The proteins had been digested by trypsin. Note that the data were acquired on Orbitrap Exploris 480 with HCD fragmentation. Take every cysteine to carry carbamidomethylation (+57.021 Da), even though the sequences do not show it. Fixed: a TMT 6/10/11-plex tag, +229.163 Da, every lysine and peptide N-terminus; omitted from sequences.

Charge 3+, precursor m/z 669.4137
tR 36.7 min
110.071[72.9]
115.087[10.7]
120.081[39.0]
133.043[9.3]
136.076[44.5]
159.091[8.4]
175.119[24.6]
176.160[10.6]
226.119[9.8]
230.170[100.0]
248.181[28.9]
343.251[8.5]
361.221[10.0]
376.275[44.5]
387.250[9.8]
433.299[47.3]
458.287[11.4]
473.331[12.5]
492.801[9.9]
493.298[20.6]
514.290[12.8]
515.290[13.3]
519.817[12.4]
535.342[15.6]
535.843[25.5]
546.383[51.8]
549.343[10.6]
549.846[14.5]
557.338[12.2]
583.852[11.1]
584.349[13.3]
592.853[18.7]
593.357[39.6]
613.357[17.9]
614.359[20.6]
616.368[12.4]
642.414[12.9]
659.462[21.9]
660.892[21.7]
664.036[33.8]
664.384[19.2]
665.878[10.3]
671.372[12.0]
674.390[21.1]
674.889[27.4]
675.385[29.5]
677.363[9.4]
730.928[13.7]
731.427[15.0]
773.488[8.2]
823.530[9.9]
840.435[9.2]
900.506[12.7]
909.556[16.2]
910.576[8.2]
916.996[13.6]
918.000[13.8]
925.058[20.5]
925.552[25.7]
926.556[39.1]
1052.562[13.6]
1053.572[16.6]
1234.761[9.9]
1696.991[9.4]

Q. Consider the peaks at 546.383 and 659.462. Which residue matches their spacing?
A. Spacing 113.079 -> leucine or isoleucine (L/I), residue mass 113.084.

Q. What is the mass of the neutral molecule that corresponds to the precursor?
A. First m/z − 1.00728, then × 3: 2005.219 Da.

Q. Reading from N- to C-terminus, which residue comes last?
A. That is lysine (K).

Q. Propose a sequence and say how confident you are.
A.
* GEKPNLSYIIGK - 99%

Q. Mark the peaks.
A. 230.17 (tag ion), 546.38 (y3), 433.30 (y2), 376.28 (y1), 136.08 (imm. Y), 675.39 (b8 2+ M+2), 674.89 (b8 2+ M+1), 659.46 (y4), 674.39 (b8 2+), 592.85 (b7 2+), 909.56 (y6), 731.43 (b9 2+ M+1), 549.85 (b6 2+ M+1), 730.93 (b9 2+), 584.35 (b7-NH3 2+), 583.85 (b7-H2O 2+), 549.34 (b6 2+), 665.88 (b8-NH3 2+), 492.80 (b5 2+), 387.25 (b3 2+), 773.49 (b3)

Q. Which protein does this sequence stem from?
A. Complement C3 (C3, P01024), residues 1613 to 1624.

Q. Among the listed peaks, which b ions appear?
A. b3, b5, b6, b7, b8 and b9.

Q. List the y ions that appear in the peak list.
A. y1, y2, y3, y4 and y6.

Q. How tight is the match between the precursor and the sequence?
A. The expected m/z is 669.4133, making the error +0.6 ppm.